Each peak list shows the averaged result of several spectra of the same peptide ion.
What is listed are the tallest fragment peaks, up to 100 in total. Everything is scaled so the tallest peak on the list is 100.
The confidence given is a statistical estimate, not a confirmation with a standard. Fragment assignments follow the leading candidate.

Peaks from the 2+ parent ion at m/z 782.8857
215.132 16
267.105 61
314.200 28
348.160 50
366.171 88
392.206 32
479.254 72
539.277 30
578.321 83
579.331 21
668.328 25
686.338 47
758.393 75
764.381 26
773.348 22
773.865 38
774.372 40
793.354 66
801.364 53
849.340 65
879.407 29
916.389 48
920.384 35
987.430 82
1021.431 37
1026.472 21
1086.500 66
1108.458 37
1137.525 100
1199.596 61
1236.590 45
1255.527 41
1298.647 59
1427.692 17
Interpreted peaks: 392.206 -> y4, 539.277 -> y5 +F, 686.338 -> y6 +F, 801.364 -> y7 +N(deam), 916.389 -> y8 +D, 987.430 -> y9 +A, 1086.500 -> y10 +V, 1298.647 -> y12 +VI, 1427.692 -> y13 +E, 267.105 -> b2 +HE, 366.171 -> b3 +V, 479.254 -> b4 +I, 578.321 -> b5 +V, 764.381 -> b7 +AD, 879.407 -> b8 +N(deam), 1026.472 -> b9 +F, 668.328 -> y6-H2O, 348.160 -> b3-H2O, 773.865 -> p-H2O 2+, 774.372 -> p-NH3 2+, 579.331 -> b5 M+1
Peptide call: HEVIVADN(deam)FFTGSK
Estimated probability: 99%
Modified residues: deamidation on N8
Calculated monoisotopic mass: 1563.7569 Da
Cleavages seen: 10 of 13
Residues whose order the peaks leave open: T11-K14

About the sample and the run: Biological source: Zea mays. Fragmentation mode: CID.